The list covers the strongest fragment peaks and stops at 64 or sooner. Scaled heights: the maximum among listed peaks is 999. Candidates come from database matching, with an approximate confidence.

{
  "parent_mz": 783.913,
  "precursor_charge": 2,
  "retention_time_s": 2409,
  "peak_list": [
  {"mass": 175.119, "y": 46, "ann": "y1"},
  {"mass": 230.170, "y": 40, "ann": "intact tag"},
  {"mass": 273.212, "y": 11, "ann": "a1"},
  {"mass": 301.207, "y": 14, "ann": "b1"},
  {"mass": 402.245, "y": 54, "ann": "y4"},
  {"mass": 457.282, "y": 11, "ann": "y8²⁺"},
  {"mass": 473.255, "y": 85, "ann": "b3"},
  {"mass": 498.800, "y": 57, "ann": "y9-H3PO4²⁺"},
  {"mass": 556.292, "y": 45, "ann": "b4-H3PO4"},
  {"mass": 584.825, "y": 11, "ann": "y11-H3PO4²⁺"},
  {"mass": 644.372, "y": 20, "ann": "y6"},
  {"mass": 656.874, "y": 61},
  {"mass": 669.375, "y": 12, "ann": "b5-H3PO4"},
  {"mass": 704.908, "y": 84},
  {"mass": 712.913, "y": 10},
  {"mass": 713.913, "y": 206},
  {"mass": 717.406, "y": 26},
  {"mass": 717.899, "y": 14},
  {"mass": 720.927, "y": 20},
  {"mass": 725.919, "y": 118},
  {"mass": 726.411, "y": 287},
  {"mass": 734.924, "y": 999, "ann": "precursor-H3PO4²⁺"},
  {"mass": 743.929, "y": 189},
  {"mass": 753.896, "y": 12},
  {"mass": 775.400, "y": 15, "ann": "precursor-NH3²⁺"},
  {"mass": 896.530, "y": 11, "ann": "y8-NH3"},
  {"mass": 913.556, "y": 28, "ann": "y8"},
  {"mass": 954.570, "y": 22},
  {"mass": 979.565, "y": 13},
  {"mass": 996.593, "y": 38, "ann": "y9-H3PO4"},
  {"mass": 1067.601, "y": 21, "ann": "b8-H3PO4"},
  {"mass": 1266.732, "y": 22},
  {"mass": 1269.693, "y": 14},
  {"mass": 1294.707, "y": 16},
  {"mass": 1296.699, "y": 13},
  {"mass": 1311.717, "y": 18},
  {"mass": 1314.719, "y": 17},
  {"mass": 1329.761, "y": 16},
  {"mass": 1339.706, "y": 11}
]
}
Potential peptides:
1) [TMT6plex]-AGDT[Phospho]IRLEAGVR, 0.99
Mods: a TMT 6/10/11-plex tag on the N-terminus and phosphorylation on T4
Monoisotopic mass: 1565.8130 Da
Intensity explained: 56%
Source protein: Titin (Ttn, A2ASS6)
Location: 20004-20015
Organism: Mus musculus

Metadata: Source organism: Mus musculus. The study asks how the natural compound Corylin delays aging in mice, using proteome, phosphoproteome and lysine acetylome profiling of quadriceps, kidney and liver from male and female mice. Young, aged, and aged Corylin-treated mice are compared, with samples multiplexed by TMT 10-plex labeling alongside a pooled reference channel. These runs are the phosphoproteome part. Recorded for this sample: strain: C57BL/6J; material: quadriceps muscle; extract: TiO2 phosphopeptide enrichment (acetyl-lysine flow-through); sex: female; mixed groups: young, aged, aged + Corylin, pooled reference. Digestion enzyme: trypsin. MS/MS acquired on Orbitrap Fusion Lumos.